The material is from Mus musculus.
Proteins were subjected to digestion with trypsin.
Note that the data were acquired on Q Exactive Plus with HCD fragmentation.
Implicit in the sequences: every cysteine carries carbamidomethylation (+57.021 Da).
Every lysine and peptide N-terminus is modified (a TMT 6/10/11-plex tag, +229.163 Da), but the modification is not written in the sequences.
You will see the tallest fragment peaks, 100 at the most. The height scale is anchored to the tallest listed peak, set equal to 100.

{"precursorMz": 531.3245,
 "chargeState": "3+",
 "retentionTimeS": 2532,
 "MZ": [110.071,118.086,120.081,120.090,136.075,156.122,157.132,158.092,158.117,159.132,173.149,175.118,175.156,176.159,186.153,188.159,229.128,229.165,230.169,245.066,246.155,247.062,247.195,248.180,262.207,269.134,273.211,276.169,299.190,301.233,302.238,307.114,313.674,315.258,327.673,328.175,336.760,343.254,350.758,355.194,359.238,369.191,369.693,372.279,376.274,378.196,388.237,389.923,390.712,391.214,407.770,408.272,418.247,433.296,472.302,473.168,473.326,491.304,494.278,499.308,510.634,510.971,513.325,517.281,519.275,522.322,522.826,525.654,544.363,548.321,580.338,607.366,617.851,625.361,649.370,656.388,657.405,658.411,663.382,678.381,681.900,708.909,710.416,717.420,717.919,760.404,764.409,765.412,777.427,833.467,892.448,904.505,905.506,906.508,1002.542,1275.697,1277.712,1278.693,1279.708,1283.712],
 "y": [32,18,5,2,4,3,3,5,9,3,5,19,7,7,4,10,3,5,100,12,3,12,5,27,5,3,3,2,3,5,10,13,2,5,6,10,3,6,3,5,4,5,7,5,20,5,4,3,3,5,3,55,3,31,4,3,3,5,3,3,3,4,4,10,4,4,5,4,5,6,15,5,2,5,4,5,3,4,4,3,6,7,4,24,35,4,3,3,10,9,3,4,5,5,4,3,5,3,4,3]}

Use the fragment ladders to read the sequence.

The 3+ precursor ion, m/z 531.3245, has neutral mass 1590.952 Da.

Series: y; read from: C-terminus; start: water plus a proton (19.018):
y1 376.274: +357.256 = K(+229.16)
y2 433.296: +57.022 = G
y3 548.321: +115.025 = D
y4 649.370: +101.049 = T
y5 777.427: +128.057 = Q
y6 892.448: +115.021 = D
From the last y ion to the whole peptide (MH+): 699.51 = perhaps K(+229.16) + L/I, after taking off the terminal +229.16 (order unknown)

The steps fix <gap 699.51>DQTDGK, where a mass stands for residues that they leave open.

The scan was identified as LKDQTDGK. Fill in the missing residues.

699.51 = (+229.16)-LK(+229.16) (calculated 699.505)
Total: 1590.955 Da calculated, 1590.952 Da from the precursor.

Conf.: near certain
Fragment ions: 230.169 -> intact tag | 315.258 -> a(1) | 343.254 -> b(1) | 350.758 -> b(2)^2 | 376.274 -> y(1) | 408.272 -> b(3)^2 | 433.296 -> y(2) | 472.302 -> b(4)^2 | 522.826 -> b(5)^2 | 525.654 -> parent-17^3 | 548.321 -> y(3) | 580.338 -> b(6)^2 | 625.361 -> y(7)^2 | 649.370 -> y(4) | 760.404 -> y(5)-17 | 777.427 -> y(5) | 892.448 -> y(6)